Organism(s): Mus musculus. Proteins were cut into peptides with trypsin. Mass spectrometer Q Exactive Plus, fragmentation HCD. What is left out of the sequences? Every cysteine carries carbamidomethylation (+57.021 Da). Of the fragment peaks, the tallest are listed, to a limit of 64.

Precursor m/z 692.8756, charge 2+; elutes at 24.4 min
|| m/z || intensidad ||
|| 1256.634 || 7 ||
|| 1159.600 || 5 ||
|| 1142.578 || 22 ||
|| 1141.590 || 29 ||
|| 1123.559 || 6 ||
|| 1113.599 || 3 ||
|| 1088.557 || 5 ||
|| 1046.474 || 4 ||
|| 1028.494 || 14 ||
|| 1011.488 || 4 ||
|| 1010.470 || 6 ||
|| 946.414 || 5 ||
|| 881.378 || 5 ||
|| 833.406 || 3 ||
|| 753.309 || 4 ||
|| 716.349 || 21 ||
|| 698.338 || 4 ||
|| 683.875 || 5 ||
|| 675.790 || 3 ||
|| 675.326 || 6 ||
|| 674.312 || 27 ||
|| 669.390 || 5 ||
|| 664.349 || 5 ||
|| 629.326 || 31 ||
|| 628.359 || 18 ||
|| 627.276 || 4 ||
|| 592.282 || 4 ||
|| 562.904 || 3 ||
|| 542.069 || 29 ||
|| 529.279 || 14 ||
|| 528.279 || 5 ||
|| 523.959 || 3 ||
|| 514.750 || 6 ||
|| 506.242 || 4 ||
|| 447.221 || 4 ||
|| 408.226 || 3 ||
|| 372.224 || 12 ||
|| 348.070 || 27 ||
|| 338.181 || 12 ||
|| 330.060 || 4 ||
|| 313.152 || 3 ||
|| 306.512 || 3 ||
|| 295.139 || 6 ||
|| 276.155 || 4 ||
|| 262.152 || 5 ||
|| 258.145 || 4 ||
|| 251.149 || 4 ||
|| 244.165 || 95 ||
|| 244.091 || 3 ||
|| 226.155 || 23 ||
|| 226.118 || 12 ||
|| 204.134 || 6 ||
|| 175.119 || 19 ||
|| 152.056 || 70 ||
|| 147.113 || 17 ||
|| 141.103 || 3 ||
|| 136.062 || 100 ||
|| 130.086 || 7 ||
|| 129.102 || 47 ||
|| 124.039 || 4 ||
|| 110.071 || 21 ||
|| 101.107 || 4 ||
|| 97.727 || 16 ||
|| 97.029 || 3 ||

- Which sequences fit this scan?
  KPASSSSAPQSIPK - 0.99

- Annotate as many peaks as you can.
  147.113: y1+; 244.165: y2+; 669.390: y6+; 1088.557: y11+; 1159.600: y12+; 1256.634: y13+; 226.155: b2+; 716.349: b8+; 1028.494: b11+; 514.750: b11++; 1141.590: b12+; 129.102: y1-H2O+; 130.086: y1-NH3+; 1142.578: y12-NH3+; 698.338: b8-H2O+; 1011.488: b11-NH3+; 506.242: b11-NH3++; 1123.559: b12-H2O+; 101.107: a1+; 683.875: precursor-H2O++; 295.139: int(PQS-H2O); 313.152: int(PQS)

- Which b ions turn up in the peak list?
  b2, b8, b11 and b12.

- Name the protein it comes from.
  Enhancer of mRNA-decapping protein 3 (Edc3, Q8K2D3), residues 106 to 119.

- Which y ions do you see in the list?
  y1, y2, y6, y11, y12 and y13.

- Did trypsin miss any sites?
  Missed sites: 0.